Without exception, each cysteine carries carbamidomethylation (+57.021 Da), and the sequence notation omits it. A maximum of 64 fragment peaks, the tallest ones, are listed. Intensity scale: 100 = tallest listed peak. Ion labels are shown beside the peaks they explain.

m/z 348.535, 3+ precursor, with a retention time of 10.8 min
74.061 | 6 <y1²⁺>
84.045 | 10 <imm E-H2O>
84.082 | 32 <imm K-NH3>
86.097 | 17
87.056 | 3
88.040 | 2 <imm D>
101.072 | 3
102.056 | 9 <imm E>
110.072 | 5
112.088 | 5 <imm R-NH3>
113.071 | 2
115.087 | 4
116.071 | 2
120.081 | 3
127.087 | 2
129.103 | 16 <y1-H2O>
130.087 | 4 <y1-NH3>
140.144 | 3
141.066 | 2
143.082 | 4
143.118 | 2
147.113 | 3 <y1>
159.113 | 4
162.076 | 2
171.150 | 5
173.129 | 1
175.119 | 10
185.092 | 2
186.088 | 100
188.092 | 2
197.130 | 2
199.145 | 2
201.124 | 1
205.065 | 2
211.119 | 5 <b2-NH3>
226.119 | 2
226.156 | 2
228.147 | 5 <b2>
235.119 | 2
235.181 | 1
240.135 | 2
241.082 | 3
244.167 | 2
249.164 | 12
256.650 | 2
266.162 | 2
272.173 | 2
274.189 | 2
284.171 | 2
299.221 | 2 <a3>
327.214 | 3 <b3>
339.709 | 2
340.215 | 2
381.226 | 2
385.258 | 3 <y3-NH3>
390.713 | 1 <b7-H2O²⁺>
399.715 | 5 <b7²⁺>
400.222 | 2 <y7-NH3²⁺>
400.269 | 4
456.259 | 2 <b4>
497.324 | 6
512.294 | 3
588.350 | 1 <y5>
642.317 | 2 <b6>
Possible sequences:
* ARVEADRVK 90%
Modifications: none; Bonds covered: 6 of 8; Measured neutral mass: 1042.583 Da; Order not fixed by the main ion series: A1-R2, A5-D6

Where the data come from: Protease for the digest: trypsin. Instrument: Q Exactive HF; fragmentation: HCD.